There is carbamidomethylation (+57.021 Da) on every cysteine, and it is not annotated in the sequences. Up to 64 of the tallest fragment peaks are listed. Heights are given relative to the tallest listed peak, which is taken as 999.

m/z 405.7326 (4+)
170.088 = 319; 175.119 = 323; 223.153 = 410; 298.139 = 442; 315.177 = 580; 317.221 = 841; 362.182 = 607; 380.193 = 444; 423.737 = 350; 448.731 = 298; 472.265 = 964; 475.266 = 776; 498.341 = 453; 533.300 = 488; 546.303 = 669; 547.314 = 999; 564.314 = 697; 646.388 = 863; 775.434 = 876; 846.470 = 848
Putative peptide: ELHLAIPAEITREK
Confidence: confident, 99%
Formula: C72H122N20O22 | Monoisotopic mass: 1618.9043 Da | Precursor mass error: -1.8 ppm | Bonds covered: 7 of 13 | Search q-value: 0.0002 | Measured neutral mass: 1618.901 Da | Order taken from the database: E1-H3, L4-A5, T11-K14
Ions assigned:
170.088 = 319 "none"; 175.119 = 323 "none"; 223.153 = 410 "none"; 298.139 = 442 "int. PAE"; 315.177 = 580 "y8^3+"; 317.221 = 841 "none"; 362.182 = 607 "b3-H2O"; 380.193 = 444 "b3"; 423.737 = 350 "y7^2+"; 448.731 = 298 "none"; 472.265 = 964 "y8^2+"; 475.266 = 776 "b4-H2O"; 498.341 = 453 "none"; 533.300 = 488 "y4"; 546.303 = 669 "b5-H2O"; 547.314 = 999 "none"; 564.314 = 697 "b5"; 646.388 = 863 "y5"; 775.434 = 876 "y6"; 846.470 = 848 "y7"

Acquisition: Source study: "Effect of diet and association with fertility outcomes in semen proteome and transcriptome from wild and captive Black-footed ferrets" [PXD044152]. Origin (species): Mustela nigripes. Experimental condition: material: semen (pooled by diet group); method: C18 nanoLC 60 min, Orbitrap Exploris 480, data-dependent acquisition. Digestion: trypsin.